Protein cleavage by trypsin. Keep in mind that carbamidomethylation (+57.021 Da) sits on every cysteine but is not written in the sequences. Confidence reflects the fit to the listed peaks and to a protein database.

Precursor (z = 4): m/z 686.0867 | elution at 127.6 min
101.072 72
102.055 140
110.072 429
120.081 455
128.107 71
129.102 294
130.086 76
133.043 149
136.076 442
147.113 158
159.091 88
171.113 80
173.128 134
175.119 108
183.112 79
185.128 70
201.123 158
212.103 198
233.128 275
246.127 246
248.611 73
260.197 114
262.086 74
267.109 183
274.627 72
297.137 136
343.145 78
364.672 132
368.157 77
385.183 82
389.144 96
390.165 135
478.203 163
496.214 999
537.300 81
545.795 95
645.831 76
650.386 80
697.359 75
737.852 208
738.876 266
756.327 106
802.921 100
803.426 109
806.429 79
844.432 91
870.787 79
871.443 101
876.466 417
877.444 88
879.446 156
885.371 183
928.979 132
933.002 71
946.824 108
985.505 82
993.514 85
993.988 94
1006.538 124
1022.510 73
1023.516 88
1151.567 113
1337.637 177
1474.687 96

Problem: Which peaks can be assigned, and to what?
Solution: 496.214 b4; 136.076 immonium Y; 110.072 immonium H; 129.102 y1-H2O; 737.852 y11++; 267.109 b2; 885.371 b7; 1337.637 y10; 478.203 b4-H2O; 147.113 y1; 879.446 y14++; 102.055 immonium E; 297.137 b5++; 390.165 internal PYE; 928.979 y15++; 260.197 y2; 1151.567 y9; 756.327 b6; 1474.687 y11; 1023.516 y8 isotope; 159.091 immonium W; 537.300 y4; 171.113 internal VA; 650.386 y5; 368.157 b3; 130.086 y1-NH3; 248.611 b4++; 1022.510 y8; 101.072 immonium Q; 185.128 internal AL

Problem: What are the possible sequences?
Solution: HETQPYEVALVHWENEELNYIK
Assignment confidence: near certain, 99%

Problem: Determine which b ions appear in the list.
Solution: b2, b3, b4, b5, b6 and b7.